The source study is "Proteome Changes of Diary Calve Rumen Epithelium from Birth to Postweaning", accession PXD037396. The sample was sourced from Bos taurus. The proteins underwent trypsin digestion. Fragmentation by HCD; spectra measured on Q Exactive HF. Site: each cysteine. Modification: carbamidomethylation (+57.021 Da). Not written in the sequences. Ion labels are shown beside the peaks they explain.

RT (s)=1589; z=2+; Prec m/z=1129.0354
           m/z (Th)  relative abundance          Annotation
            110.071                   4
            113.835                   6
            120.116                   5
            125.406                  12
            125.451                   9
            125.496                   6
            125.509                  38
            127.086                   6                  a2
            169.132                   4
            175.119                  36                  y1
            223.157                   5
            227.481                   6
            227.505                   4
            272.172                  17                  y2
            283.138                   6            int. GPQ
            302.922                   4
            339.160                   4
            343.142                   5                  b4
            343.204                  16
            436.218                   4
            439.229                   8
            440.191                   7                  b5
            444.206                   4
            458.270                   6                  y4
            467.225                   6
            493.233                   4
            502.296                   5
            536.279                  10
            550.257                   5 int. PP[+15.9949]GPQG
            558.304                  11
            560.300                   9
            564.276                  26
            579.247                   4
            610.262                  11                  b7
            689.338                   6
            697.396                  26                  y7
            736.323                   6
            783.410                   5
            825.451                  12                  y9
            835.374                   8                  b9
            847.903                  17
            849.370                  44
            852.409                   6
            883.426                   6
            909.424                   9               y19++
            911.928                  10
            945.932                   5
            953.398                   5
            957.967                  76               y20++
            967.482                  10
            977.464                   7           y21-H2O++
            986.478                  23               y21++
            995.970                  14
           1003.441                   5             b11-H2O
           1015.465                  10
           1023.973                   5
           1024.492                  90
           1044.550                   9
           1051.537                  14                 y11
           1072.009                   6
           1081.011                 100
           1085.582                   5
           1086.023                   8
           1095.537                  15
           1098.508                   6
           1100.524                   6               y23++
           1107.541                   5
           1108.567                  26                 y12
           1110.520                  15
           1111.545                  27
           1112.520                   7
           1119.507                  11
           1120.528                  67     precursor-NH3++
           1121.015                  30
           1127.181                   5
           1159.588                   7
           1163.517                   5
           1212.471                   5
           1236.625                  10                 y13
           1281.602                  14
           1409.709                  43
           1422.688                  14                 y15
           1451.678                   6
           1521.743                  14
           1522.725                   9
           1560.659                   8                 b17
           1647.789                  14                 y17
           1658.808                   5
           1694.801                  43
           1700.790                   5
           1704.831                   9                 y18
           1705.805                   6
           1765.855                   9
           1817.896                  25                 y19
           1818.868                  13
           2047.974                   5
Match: GPMGPP[+15.9949]GPQGEQGPEGAPAASVPR
Confidence: almost certain
Modified residues: oxidation on P6
Calculated monoisotopic mass: 2256.0593 Da
Mass error: -1.4 ppm
Matched intensity: 34%
Bond coverage: 15 of 23
Protein: EMILIN-1 (EMILIN1, E1BLS8)
Species: Bos taurus
Measured neutral mass: 2256.056 Da
Order taken from the database: P2-M3, P8-Q9, G10-E11, P14-E15, G16-A17, P18-A20, S21-V22